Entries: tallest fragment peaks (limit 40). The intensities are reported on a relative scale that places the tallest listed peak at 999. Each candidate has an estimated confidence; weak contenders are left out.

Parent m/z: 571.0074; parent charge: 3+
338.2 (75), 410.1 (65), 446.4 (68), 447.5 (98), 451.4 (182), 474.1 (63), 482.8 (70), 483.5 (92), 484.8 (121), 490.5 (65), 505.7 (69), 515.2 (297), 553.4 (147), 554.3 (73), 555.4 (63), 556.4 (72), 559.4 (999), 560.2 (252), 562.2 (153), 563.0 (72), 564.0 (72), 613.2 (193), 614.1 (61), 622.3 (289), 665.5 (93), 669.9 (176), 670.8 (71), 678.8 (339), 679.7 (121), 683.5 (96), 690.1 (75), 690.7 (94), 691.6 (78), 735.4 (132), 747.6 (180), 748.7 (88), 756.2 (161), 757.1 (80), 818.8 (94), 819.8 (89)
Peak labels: 446.4 (y3), 559.4 (y4), 747.6 (y6), 818.8 (y7), 410.1 (y7^2), 515.2 (y9^2), 622.3 (y11^2), 678.8 (y12^2), 735.4 (y13^2), 683.5 (b6), 447.5 (b8^2), 482.8 (b9^2), 690.1 (b13^2), 338.2 (b3-H2O), 451.4 (b4-H2O), 665.5 (b6-H2O), 474.1 (b9-H2O^2), 560.2 (y4 isotope), 748.7 (y6 isotope)
Top candidate: EIIIDVPLATSLIWK - confident, 99%
Mods: none; Formula: C82H135N17O22; Error: +2.1 ppm; Matched intensity: 63%

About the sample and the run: The biological material was derived from Selaginella moellendorffii. The sample: run type: fraction series; material: green tissue; extract: native protein extract, size exclusion chromatography; fraction: SEC fraction 23. Proteins were subjected to digestion with trypsin. MS/MS acquired on Orbitrap Fusion Lumos. Fragment m/z values are accurate only to about 0.5.